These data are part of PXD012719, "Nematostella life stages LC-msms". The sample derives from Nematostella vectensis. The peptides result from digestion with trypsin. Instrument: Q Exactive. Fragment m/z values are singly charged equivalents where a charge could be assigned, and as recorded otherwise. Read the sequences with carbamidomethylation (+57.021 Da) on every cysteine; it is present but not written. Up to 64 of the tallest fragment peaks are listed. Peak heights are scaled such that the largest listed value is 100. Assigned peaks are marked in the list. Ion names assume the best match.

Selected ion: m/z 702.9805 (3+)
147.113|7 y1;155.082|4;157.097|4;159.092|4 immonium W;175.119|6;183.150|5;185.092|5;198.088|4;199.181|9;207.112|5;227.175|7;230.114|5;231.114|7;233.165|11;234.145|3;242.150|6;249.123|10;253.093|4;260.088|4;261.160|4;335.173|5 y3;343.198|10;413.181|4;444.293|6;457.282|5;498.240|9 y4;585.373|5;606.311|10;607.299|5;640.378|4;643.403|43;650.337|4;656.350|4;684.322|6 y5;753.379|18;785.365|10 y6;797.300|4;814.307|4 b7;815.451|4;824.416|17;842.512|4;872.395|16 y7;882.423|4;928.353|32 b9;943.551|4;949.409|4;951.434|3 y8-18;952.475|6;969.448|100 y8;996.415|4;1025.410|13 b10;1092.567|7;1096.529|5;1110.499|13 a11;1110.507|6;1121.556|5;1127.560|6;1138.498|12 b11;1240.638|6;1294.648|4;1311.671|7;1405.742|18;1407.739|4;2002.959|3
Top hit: MGNMHGWGGPLPSTWYGMK
Estimated confidence: almost certain, 99%
Theoretical neutral mass: 2105.9274 Da | Cleavages seen: 10 of 18 | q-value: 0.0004 | Species: Nematostella vectensis | Measured neutral mass: 2105.920 Da | Order not fixed by the main ion series: M1-W7, G17-M18